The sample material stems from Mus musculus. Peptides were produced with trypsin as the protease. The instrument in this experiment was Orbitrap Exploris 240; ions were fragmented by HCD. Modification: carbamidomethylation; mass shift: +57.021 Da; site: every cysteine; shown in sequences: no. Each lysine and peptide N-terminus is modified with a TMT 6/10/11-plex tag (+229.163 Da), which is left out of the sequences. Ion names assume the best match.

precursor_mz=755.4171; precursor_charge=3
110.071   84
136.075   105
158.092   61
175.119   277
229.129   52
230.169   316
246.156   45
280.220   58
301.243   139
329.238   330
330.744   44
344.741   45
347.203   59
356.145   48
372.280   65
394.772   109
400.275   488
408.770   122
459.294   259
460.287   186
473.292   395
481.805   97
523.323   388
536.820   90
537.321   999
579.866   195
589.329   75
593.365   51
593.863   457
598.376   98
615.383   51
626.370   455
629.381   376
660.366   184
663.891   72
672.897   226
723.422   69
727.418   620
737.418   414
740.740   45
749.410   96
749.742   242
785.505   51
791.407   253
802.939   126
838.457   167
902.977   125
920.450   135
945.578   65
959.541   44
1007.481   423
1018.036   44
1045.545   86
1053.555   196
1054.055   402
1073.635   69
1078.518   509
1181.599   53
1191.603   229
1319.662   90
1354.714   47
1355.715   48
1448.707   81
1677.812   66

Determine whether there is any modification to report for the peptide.
No modifications to list.

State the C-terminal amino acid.
Arginine, i.e. R.

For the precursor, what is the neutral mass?
Neutral mass = 3 × (m/z − 1.00728) = 2263.229 Da.

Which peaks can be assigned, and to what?
y1 +R = 175.119, y2 +A = 246.156, y3 +T = 347.203, y4 +L = 460.287, y5 +E = 589.329, y6 +A = 660.366, y7 +M = 791.407, y8 +E = 920.450, y9 +S = 1007.481, y10 +A = 1078.518, y11 +L = 1191.603, y12 +Q = 1319.662, y13 +E = 1448.707, y15 +TQ = 1677.812, b2^2 +KT = 344.741, b3^2 +Q = 408.770, b4 +E = 945.578, b4^2 = 473.292, b5 +Q = 1073.635, b5^2 = 537.321, b6^2 +L = 593.863, b7^2 +A = 629.381, b8^2 +S = 672.897, b9^2 +E = 737.418, b10^2 +M = 802.939, b11^2 +A = 838.457, b12^2 +E = 902.977, y1-NH3 = 158.092, y2-NH3 = 229.129, b8-H2O^2 = 663.891, precursor-H2O^3 = 749.410, precursor-NH3^3 = 749.742, cleaved tag = 230.169

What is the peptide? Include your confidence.
KTQEQLASEMAELTAR, 99%

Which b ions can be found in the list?
b2, b3, b4, b5, b6, b7, b8, b9, b10, b11 and b12.

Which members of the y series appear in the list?
y1, y2, y3, y4, y5, y6, y7, y8, y9, y10, y11, y12, y13 and y15.